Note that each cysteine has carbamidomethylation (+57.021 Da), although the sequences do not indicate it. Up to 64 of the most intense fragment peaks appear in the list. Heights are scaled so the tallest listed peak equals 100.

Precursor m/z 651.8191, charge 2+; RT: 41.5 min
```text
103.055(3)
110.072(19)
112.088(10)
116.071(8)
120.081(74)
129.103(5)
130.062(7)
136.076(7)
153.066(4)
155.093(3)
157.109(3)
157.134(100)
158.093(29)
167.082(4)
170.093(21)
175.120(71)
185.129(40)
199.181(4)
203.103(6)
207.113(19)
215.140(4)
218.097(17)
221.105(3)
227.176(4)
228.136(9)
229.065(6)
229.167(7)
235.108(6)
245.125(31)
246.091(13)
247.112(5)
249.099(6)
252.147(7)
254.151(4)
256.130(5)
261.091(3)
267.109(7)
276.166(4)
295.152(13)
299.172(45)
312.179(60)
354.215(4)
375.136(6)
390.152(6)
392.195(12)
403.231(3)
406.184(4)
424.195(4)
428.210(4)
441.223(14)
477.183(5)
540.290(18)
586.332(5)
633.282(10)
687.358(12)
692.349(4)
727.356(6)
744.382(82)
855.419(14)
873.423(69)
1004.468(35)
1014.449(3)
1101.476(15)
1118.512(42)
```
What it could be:
1. AINMEGFVEHR: 99%
Mods: none; Mass error: +3.8 ppm; Protein match: Pyruvate:ferredoxin (Flavodoxin) oxidoreductase (HMPREF9195_00206, A0AA87NRN2); Position in protein: 774-784; Observed mass: 1301.624 Da; Order not shown by the fragments: A1-I2
Marked peaks: 110.072 -> imm. H, 112.088 -> imm. R-NH3, 120.081 -> imm. F, 157.109 -> y1-H2O, 157.134 -> a2, 158.093 -> y1-NH3, 175.120 -> y1, 185.129 -> b2, 218.097 -> int. NM-CO, 228.136 -> int. IN, 246.091 -> int. NM, 249.099 -> int. EH-H2O, 261.091 -> int. ME, 267.109 -> int. EH, 295.152 -> y2-NH3, 299.172 -> b3, 312.179 -> y2, 375.136 -> int. NME, 424.195 -> y3-NH3, 428.210 -> y7-H2O^2, 441.223 -> y3, 540.290 -> y4, 687.358 -> y5, 727.356 -> y6-NH3, 744.382 -> y6, 855.419 -> y7-H2O, 873.423 -> y7, 1004.468 -> y8, 1101.476 -> y9-NH3, 1118.512 -> y9

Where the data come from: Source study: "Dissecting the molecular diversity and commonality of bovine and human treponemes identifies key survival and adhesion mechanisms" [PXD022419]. Conditions of this sample: material: cell pellet. Digest: trypsin. The instrument in this experiment was Q Exactive.